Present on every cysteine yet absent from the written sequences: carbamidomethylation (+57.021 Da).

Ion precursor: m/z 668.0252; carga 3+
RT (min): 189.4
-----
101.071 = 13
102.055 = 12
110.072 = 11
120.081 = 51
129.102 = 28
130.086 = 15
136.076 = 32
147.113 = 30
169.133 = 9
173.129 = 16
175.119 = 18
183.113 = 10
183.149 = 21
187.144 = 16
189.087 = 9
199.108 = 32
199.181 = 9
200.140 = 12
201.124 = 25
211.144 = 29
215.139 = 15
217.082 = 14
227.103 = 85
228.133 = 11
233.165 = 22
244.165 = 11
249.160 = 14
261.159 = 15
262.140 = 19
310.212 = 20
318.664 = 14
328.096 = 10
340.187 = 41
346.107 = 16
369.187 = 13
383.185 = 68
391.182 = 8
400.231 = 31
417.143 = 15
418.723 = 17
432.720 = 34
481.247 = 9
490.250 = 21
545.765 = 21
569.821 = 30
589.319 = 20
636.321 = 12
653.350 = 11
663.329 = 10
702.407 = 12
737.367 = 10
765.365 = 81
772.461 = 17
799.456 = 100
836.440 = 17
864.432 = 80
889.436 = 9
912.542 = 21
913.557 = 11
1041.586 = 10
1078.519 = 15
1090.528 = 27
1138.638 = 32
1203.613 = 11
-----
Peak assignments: 799.456 = y7 | 227.103 = internal PE | 765.365 = b6 | 864.432 = b7 | 383.185 = b6 2+ | 340.187 = internal PEL | 432.720 = b7 2+ | 1138.638 = y10 | 199.108 = internal PE-CO | 400.231 = y7 2+ | 569.821 = y10 2+ | 147.113 = y1 | 211.144 = internal LP | 129.102 = y1-H2O | 1090.528 = b9 | 545.765 = b9 2+ | 183.149 = internal LP-CO | 490.250 = y4 | 912.542 = y8 | 589.319 = y5 | 310.212 = internal PLV | 262.140 = y2 | 836.440 = a7 | 130.086 = y1-NH3 | 318.664 = b5 2+ | 636.321 = b5 | 102.055 = immonium E | 702.407 = y6 | 653.350 = internal PLVVED | 110.072 = immonium H | 1203.613 = b10 | 737.367 = a6 | 1041.586 = y9 | 189.087 = b3-NH3 2+ | 481.247 = b8 2+ | 391.182 = y3
What it could be: {"(carb)-GHRIEEVPELPLVVEDK": "99%"}
Modified residues: carbamylation on the N-terminus | Elemental formula: C88H144N24O29 | Calculated mass: 2001.0531 Da | Precursor mass error: +0.3 ppm | Intensity explained: 70% | Bond coverage: 12 of 16 | Protein: Large ribosomal subunit protein uL4 (RPL4, P36578) | Organism: Homo sapiens | Measured neutral mass: 2001.054 Da

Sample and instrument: Sample origin: Homo sapiens. Sample details: material: cell line; strain: A2780. Proteins were cut into peptides with trypsin. Frag. method: HCD.